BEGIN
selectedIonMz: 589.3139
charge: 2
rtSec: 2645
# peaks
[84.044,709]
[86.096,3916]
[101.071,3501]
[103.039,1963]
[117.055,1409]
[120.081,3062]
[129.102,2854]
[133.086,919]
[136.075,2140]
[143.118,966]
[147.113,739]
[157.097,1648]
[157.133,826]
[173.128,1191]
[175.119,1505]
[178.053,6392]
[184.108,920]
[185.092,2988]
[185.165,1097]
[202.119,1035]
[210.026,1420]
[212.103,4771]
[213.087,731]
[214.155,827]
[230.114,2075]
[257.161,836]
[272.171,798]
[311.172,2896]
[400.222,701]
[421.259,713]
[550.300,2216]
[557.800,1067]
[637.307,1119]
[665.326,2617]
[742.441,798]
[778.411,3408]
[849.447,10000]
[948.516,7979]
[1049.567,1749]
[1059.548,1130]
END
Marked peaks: 175.12: y1+ +R, 421.26: y3+ +VF, 550.30: y4+ +E, 665.33: y5+ +D, 778.41: y6+ +L, 849.45: y7+ +A, 948.52: y8+ +V, 1049.57: y9+ +T, 230.11: b2+ +[+57.0215]-AT, 400.22: b4+ +VA, 212.10: b2-H2O+, 311.17: b3-H2O+, 101.07: a1+, 202.12: a2+, 84.04: imm E-H2O, 86.10: imm L/I, 120.08: imm F
ID: [+57.0215]-ATVALDEVFR (confidence 0.85) / something unlisted (confidence 0.15)
Calculated mass: 1176.6139 Da
Error: -0.5 ppm
Explained intensity: 60%
Cleavages seen: 8 of 9
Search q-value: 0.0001
Organism: Mus musculus
Precursor neutral mass: 1176.613 Da
Residues the ladder does not order: V8-F9

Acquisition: Taxon: Mus musculus. Experimental condition: material: keratinocytes; genotype: Cre-inducible TurboID-MAP3K1 transgenic. The proteins were cleaved with trypsin. The spectra come from Orbitrap Eclipse, and fragmentation was by HCD.